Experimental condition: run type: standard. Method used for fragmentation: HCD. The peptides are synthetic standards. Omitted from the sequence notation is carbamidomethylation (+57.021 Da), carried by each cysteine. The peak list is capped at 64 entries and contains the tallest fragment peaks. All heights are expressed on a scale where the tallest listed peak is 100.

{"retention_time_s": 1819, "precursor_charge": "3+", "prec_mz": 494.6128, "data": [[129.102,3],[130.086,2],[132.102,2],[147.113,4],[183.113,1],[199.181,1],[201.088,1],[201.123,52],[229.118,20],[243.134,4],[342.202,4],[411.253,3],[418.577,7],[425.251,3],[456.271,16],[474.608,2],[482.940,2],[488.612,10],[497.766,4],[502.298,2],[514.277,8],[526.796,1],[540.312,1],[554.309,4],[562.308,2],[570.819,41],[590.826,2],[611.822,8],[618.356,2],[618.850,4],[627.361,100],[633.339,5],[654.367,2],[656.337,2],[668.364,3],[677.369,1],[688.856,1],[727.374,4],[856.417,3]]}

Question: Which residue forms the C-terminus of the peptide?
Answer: The residue is lysine (K).

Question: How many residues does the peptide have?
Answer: Length: 12 residues.

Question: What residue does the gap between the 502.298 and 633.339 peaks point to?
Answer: Gap 131.041: methionine (M), residue mass 131.040.

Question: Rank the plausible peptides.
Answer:
* DLLIRTHMQNIK: 0.99

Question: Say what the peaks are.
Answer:
ion	m/z
y1-H2O	129.102
y1-NH3	130.086
y1	147.113
a2	201.123
b2	229.118
b3	342.202
y10+++	418.577
b7++	425.251
y11+++	456.271
parent-H2O+++	488.612
y4	502.298
y8++	514.277
y9-NH3++	562.308
y9++	570.819
b10++	611.822
y10-H2O++	618.356
y10-NH3++	618.850
y10++	627.361
y5	633.339
b11++	668.364